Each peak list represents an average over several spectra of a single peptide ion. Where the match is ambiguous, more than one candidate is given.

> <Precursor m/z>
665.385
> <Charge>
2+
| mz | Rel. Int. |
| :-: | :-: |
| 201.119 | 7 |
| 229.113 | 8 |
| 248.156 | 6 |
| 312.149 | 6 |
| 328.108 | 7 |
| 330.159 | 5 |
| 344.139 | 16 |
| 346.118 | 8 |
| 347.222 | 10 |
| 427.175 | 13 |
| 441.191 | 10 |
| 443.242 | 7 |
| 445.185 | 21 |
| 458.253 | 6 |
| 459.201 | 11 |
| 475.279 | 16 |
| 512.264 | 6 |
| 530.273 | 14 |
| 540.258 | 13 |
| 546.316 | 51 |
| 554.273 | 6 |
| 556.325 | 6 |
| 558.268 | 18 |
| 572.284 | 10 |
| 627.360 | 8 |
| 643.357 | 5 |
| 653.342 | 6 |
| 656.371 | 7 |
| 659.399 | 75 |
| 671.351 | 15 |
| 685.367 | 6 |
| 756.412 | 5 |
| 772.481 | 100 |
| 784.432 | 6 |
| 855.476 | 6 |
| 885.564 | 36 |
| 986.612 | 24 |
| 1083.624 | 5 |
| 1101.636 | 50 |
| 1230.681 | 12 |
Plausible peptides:
* VEDTLLLAQVTK	very high
Formula: C59H104N14O20; Intensity explained: 91%
Annotation: a2+ (201.12), b2+ (229.11), y2+ (248.16), DTL-H2O internal (312.15), EDT-H2O internal (328.11), DTL internal (330.16), b3+ (344.14), EDT internal (346.12), y3+ (347.22), b4-H2O+ (427.18), DTLL internal (443.24), b4+ (445.19), y4-NH3+ (458.25), EDTL internal (459.20), y4+ (475.28), a5+ (530.27), b5-H2O+ (540.26), y5+ (546.32), b5+ (558.27), a6+ (643.36), b6-H2O+ (653.34), p-H2O++ (656.37), y6+ (659.40), b6+ (671.35), y7+ (772.48), b7+ (784.43), b8+ (855.48), y8+ (885.56), y9+ (986.61), y10-H2O+ (1083.62), y10+ (1101.64), y11+ (1230.68)

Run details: Sample species: Zea mays. Fragmentation | CID.